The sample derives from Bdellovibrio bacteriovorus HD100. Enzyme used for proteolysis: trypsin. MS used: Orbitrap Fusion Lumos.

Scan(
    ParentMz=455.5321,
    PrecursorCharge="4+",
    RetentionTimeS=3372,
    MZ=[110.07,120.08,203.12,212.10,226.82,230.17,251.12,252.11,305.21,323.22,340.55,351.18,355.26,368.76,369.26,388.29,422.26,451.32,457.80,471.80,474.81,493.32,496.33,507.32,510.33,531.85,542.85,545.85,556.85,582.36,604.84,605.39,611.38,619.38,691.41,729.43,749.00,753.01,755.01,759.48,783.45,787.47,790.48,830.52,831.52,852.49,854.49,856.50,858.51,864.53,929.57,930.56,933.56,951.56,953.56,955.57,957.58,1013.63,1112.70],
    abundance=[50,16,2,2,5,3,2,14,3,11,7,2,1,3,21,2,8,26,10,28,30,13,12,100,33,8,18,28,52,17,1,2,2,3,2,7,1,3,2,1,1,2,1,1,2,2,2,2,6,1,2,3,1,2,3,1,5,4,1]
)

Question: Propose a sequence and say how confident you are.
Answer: [TMTpro]-K[TMTpro]PNAAFMK[TMTpro] - very strong

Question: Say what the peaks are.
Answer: 451.32: y1; 582.36: y2; 729.43: y3; 369.26: b1^2; 474.81: b3^2; 510.33: b4^2; 545.85: b5^2; 619.38: b6^2; 120.08: imm(F); 305.21: cleaved tag

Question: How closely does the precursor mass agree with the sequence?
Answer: Referenced to the computed m/z of 455.5325, the error is -0.8 ppm.